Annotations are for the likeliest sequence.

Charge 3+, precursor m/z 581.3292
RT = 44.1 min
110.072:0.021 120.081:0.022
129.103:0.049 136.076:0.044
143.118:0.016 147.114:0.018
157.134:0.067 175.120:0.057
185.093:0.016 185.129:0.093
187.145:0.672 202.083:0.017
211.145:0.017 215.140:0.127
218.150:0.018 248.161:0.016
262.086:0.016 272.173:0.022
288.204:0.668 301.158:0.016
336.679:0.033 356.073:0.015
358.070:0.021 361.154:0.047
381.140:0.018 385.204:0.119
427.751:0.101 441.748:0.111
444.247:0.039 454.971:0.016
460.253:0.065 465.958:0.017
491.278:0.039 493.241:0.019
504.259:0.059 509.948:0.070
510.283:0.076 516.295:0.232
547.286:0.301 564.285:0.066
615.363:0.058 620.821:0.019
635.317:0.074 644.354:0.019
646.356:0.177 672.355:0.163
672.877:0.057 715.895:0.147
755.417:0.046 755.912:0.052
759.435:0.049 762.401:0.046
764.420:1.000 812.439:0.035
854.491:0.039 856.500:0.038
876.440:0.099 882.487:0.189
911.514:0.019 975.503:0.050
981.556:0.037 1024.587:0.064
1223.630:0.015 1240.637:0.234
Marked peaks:
immonium Y 136.08
y1 175.12
internal PS 185.09
a2 187.15
internal LP 211.15
b2 215.14
y2 288.20
y4 460.25
internal PSYR 504.26
y14^3 509.95
y14^3 iso1 510.28
y5 547.29
y6 646.36
y13^2 715.90
y14-H2O^2 755.42
y14-NH3^2 755.91
y7 759.44
y14^2 764.42
y8 856.50
y10 1024.59
Likeliest peptide: TLPSYRPAPLVSGDLR (secure)
Elemental formula: C78H128N22O23 | Monoisotopic mass: 1740.9523 Da | Share of listed intensity explained: 61% | Bond coverage: 10 of 15 | Observed mass: 1740.966 Da | Stretches of unproven order: T1-L2, S4-R6, P7-A8, G13-D14

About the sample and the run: In terms of species, the sample is from Homo sapiens. These are HCD spectra.